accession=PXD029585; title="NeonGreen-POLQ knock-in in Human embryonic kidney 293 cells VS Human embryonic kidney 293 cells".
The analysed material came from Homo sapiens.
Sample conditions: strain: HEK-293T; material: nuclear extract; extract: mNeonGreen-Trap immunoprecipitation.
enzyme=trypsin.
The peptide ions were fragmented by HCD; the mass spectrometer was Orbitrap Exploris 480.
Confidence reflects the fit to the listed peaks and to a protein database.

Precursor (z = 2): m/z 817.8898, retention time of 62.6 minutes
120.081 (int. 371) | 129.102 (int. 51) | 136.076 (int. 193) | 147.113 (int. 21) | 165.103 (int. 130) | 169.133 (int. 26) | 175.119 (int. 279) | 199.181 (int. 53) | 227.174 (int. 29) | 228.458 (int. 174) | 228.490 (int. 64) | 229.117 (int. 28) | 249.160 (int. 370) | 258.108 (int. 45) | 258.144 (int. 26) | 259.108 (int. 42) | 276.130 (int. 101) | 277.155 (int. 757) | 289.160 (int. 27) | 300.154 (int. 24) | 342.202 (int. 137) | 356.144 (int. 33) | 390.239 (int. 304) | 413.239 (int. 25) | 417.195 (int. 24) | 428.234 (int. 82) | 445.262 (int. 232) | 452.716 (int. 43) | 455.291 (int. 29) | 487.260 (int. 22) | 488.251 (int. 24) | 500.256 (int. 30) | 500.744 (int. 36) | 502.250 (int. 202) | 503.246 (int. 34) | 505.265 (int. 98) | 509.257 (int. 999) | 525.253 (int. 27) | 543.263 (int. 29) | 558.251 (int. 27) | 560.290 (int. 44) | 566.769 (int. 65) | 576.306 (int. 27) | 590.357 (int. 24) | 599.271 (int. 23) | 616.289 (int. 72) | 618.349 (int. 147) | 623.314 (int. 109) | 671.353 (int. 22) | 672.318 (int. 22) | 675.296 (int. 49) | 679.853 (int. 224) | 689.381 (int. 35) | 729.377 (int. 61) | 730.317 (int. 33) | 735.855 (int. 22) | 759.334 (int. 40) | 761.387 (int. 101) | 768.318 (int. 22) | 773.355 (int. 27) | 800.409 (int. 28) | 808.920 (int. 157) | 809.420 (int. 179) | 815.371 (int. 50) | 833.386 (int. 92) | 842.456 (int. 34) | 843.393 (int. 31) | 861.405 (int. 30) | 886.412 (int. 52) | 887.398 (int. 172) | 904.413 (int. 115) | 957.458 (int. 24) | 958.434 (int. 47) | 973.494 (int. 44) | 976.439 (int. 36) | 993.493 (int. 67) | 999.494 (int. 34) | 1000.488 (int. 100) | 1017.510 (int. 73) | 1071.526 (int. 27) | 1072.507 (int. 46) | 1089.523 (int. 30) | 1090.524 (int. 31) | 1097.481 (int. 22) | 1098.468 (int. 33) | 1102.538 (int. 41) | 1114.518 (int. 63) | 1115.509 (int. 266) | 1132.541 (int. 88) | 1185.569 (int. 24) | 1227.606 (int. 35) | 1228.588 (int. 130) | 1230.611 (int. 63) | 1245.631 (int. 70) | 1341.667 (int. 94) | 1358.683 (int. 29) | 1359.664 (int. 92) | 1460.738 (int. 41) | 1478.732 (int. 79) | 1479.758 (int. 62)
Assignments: 147.113 y1, 502.250 y4, 616.289 y5, 729.377 y6, 842.456 y7, 973.494 y8, 487.260 y8 2+, 1102.538 y9, 1230.611 y11, 1359.664 y12, 276.130 b2, 129.102 y1-H2O, 258.144 y2-H2O, 599.271 y5-NH3, 543.263 y9-NH3 2+, 735.855 y13-NH3 2+, 259.108 b2-NH3, 1115.509 b10-H2O, 120.081 immonium F
Sequence: FQEGAEMLLNPEEK - very high
Formula: C71H111N17O25S | Monoisotopic mass: 1633.7658 Da | Error: -0.4 ppm | Matched intensity: 17% | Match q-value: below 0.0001 | Protein: Zinc finger protein 768 (ZNF768, Q9H5H4) | Position in protein: 170-183
Another precursor seems to contribute: LYLIDLAGSEDNRR (2+), giving 175.119 y1, 277.155 b2, 390.239 b3, 445.262 y3, 560.290 y4, 618.349 b5, 833.386 y7, 1017.510 y9, 1460.738 b13